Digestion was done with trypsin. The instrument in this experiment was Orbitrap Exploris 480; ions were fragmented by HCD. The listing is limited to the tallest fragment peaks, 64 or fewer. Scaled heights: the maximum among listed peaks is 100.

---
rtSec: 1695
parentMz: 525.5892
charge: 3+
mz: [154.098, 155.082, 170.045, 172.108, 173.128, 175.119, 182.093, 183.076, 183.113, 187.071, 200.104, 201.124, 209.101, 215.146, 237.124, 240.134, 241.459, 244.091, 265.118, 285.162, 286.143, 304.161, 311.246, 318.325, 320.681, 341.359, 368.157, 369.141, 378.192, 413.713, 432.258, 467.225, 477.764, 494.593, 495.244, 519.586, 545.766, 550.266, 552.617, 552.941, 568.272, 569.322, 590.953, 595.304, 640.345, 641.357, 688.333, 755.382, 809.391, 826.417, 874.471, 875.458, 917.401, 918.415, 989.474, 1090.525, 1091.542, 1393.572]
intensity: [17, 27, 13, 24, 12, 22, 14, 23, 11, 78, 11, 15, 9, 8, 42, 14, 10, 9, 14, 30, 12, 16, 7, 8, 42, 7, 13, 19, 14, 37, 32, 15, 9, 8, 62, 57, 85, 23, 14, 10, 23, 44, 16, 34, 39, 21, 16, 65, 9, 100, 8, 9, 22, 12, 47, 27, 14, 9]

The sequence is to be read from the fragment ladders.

Since the precursor at m/z 525.5892 has charge 3+, its neutral mass is 1573.746 Da.

y series | from C-terminus | start H2O + H+ (19.018):
y1 175.119: +156.101 = R
y2 304.161: +129.042 = E
y3 432.258: +128.097 = K
y4 569.322: +137.064 = H
y5 640.345: +71.023 = A
y6 755.382: +115.037 = D
y7 826.417: +71.035 = A
y8 989.474: +163.057 = Y
y9 1090.525: +101.051 = T
Final y -> MH+: 484.23 = residues not identified by this step

Sequence with mass gaps: [gap 484.23]TYADAHKER.

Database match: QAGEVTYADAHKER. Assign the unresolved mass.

Gap 484.23 -> QAGEV (484.228)
Peptide mass: 1573.748 Da (calculated).

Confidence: 99%
What each peak is:
a2	172.108
int. VT-CO	173.128
y1	175.119
b2-H2O	182.093
b2-NH3	183.076
int. VT-H2O	183.113
int. GE	187.071
b2	200.104
int. VT	201.124
int. TY-CO	237.124
int. TY	265.118
y4++	285.162
int. GEV	286.143
y2	304.161
y5++	320.681
b4-H2O	368.157
b4-NH3	369.141
y6++	378.192
y7++	413.713
y3	432.258
b5-H2O	467.225
y8++	495.244
prec-H2O+++	519.586
y9++	545.766
b6-H2O	568.272
y4	569.322
y10++	595.304
y5	640.345
y12++	688.333
y6	755.382
y7-NH3	809.391
y7	826.417
b9-H2O	917.401
y8	989.474
y9	1090.525